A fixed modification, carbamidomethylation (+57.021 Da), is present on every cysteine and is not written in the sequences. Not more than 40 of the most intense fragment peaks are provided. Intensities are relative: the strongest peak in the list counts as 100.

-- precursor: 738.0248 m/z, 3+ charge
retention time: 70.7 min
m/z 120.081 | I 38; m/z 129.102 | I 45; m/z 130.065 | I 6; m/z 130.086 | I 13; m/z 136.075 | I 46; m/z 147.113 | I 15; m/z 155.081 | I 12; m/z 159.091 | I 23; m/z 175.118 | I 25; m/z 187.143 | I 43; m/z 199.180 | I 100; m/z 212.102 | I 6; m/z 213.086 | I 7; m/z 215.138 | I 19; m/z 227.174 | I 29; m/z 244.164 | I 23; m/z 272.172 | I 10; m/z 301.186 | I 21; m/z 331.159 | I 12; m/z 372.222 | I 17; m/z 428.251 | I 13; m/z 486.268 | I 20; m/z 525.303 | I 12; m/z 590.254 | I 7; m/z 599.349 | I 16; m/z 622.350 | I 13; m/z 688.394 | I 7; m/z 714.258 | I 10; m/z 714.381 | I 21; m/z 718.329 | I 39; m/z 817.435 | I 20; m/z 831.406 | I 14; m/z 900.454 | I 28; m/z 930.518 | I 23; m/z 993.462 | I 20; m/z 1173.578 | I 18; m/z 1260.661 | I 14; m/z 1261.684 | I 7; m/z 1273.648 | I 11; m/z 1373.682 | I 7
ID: LLSASDDHTVCLWDINAGPK, probability 99%
Elemental formula: C96H150N26O32S | Calculated monoisotopic mass: 2211.0630 Da | Precursor error: -4.7 ppm | Bond coverage: 11 of 19 | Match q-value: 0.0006 | Protein: Histone-binding protein RBBP7 (Rbbp7, Q60973) | Observed mass: 2211.053 Da | Cleavage: one end was not made by the enzyme | Order taken from the database: S3-H8, T9-V10, C11-L12
Fragment matches:
129.102: y1-18
130.086: y1-17
147.113: y1
155.081: int GP
159.091: imm W
199.180: a2
227.174: b2
244.164: y2
301.186: y3
372.222: y4
486.268: y5
599.349: y6
714.381: y7
900.454: y8
993.462: y18^2+
1173.578: y10
1373.682: y12

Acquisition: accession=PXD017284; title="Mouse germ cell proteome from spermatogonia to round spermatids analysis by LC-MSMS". Taxon: Mus musculus. Conditions of this sample: material: male germ cells; fraction: fraction 2. Digestion protease: trypsin. The spectra come from Q Exactive HF, and fragmentation was by HCD.